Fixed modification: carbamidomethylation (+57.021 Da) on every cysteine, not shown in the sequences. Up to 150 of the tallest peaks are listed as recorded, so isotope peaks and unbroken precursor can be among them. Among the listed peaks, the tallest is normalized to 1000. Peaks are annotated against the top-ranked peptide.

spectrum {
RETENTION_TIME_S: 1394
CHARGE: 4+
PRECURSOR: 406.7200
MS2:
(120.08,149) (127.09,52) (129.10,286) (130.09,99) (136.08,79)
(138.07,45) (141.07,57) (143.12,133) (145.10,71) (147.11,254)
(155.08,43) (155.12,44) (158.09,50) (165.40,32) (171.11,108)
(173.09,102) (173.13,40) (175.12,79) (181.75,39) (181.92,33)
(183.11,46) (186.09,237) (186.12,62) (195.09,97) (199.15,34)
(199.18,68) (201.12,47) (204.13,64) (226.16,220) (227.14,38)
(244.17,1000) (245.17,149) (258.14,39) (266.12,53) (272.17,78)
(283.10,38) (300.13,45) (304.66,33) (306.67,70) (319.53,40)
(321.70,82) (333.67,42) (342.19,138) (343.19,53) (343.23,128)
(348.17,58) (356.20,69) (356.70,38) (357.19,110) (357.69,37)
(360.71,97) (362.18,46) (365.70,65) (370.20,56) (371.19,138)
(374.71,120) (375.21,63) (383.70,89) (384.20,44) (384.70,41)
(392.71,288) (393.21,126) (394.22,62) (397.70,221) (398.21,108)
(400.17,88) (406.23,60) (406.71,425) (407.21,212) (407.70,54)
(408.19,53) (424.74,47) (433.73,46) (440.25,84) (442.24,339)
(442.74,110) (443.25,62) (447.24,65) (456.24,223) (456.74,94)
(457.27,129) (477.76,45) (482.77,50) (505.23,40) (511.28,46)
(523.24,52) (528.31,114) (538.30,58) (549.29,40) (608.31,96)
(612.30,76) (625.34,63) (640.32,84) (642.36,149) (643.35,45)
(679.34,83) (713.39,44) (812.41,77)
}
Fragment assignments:
244.17	y2
129.10	y1-H2O
147.11	y1
186.09	internal-AN
456.24	b9++
397.70	b8-H2O++
226.16	y2-H2O
642.36	y6
245.17	y2 isotope
371.19	b7++
143.12	internal-AV-CO
457.27	y4
343.23	y3
528.31	y5
171.11	internal-AV
398.21	b8-H2O++ isotope
173.09	internal-TA
130.09	y1-NH3
195.09	b2
456.74	b9++ isotope
640.32	b6
440.25	y4-NH3
812.41	b8
145.10	internal-TA-CO
356.20	internal-AVAN
447.24	b9-H2O++
625.34	y6-NH3
375.21	internal-KM(ox)V
394.22	b4
266.12	b3
523.24	b5-H2O
158.09	internal-AN-CO
201.12	internal-VT
433.73	y9-NH3++
362.18	b7-H2O++
511.28	y5-NH3
183.11	internal-VT-H2O
300.13	internal-NAN
713.39	y7
155.08	internal-TA-H2O
173.13	internal-VT-CO
227.14	y2-NH3
Call: HGAKM(ox)VTAVANANVPK, 99%
Mods: oxidation on M5
Calculated monoisotopic mass: 1622.8563 Da
Precursor error: -3.3 ppm
Explained intensity: 53%
Measured neutral mass: 1622.851 Da

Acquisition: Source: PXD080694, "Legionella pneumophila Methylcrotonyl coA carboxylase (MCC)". Species in the dataset: Legionella pneumophila subsp. pneumophila and Legionella pneumophila subsp. pneumophila str. Philadelphia 1. Sample conditions: strain: Philadelphia 1 (ATCC 33152); extract: StrepXT affinity purification, SDS-PAGE gel band. The sample was digested using trypsin. Note that the instrument was Orbitrap Exploris 240.